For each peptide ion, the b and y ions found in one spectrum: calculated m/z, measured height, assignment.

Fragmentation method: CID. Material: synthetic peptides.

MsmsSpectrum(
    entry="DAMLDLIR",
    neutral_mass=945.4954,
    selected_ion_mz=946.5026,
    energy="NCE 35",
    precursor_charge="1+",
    x=[318.112,401.287,431.196,516.314,546.223,629.398,659.307,760.439,772.391,831.476],
    abundance=[0.01,0.23,0.02,0.02,0.05,0.04,0.14,0.02,0.02,1.00],
    ann=["b3","y3","b4","y4","b5","y5","b6","y6","b7","y7"]
)

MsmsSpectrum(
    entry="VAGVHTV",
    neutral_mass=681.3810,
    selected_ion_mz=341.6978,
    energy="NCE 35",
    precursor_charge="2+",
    x=[118.086,171.113,219.134,228.134,283.158,292.164,327.203,356.193,455.261,464.262,512.283,565.309,583.320],
    abundance=[0.01,0.42,0.02,0.01,0.02,0.04,0.03,0.02,0.02,0.01,1.00,0.02,0.22],
    ann=["y1","b2","y2","b3","b6++","y6++","b4","y3","y4","b5","y5","b6","y6"]
)

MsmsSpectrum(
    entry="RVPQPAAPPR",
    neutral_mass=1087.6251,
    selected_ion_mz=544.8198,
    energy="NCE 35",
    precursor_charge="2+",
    x=[175.119,256.177,272.172,289.674,304.679,325.193,353.230,360.711,369.224,409.238,417.235,440.262,466.769,481.288,511.299,578.341,608.352,649.378,720.415,736.410,817.468,833.463,914.521,932.531],
    abundance=[0.06,0.10,0.01,0.03,0.01,0.05,0.06,0.06,0.19,0.04,0.05,0.05,0.01,0.16,0.01,0.01,0.39,0.13,1.00,0.03,0.05,0.86,0.11,0.44],
    ann=["y1","b2","y2","b5++","y6++","b6++","b3","b7++","y3","b8++","y8++","y4","y9++","b4","y5","b5","y6","b6","b7","y7","b8","y8","b9","y9"]
)

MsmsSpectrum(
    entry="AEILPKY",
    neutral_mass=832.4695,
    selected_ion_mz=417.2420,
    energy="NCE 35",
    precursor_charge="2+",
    x=[182.081,201.087,310.176,314.171,317.202,326.705,381.723,407.229,427.255,520.313,524.308,633.397,652.403],
    abundance=[0.09,0.52,0.03,0.30,0.07,0.02,0.02,0.44,0.12,0.45,0.01,1.00,0.07],
    ann=["y1","b2","y2","b3","y5++","b6++","y6++","y3","b4","y4","b5","y5","b6"]
)

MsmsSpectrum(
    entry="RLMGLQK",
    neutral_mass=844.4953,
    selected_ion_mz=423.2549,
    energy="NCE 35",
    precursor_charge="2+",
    x=[147.113,270.192,275.171,286.173,350.202,388.255,401.233,445.277,458.254,571.338,576.317,689.401,699.397],
    abundance=[0.19,0.03,0.06,0.02,0.02,0.04,0.10,0.04,0.23,0.79,0.04,0.05,1.00],
    ann=["y1","b2","y2","b5++","b6++","y3","b3","y4","b4","b5","y5","y6","b6"]
)

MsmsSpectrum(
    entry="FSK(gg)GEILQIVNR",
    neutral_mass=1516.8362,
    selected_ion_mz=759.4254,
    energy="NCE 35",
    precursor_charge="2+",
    x=[289.162,371.732,388.230,388.701,428.274,477.246,492.795,501.314,509.272,534.267,565.814,615.348,629.373,642.375,663.310,672.370,685.891,742.457,776.394,855.541,889.478,984.584,1017.536,1041.605,1130.620,1229.689,1283.743,1343.732,1370.775],
    abundance=[0.24,0.03,0.47,0.08,0.03,0.29,0.02,0.66,0.03,0.08,0.02,0.04,0.70,0.74,0.24,0.03,0.22,0.98,0.32,0.54,0.43,0.24,0.31,1.00,0.41,0.29,0.02,0.08,0.02],
    ann=["y2","y6++","y3","b6++","y7++","b3","y8++","y4","b8++","b4","b9++","b10++","y5","y10++","b5","b11++","y11++","y6","b6","y7","b7","y8","b8","y9","b9","b10","y10","b11","y11"]
)

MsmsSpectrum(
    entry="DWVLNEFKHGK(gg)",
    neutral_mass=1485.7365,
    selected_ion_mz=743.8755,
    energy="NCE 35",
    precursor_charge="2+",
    x=[261.156,302.114,318.177,401.182,430.225,455.236,487.246,514.266,516.761,543.788,583.331,585.291,593.322,613.801,628.309,686.362,730.399,757.352,859.442,904.420,973.485,1032.515,1086.569,1169.574,1185.637,1226.595],
    abundance=[0.14,0.76,0.32,0.51,0.01,0.64,0.16,0.11,0.01,0.50,0.30,0.02,0.64,0.06,0.05,0.82,0.53,0.13,0.40,0.11,1.00,0.01,0.84,0.04,0.15,0.12],
    ann=["y1","b2","y2","b3","y6++","y3","y7++","b4","b8++","y8++","y4","b9++","y9++","b10++","b5","y10++","y5","b6","y6","b7","y7","b8","y8","b9","y9","b10"]
)

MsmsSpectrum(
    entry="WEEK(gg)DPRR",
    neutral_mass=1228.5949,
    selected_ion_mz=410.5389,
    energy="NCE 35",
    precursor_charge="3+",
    x=[175.119,214.640,272.154,316.129,393.222,457.744,522.265,528.249,785.438,802.337],
    abundance=[0.06,1.00,0.02,0.01,0.03,0.09,0.08,0.05,0.08,0.19],
    ann=["y1","y3++","y4++","b2","y5++","y6++","y7++","b7++","y5","b5"]
)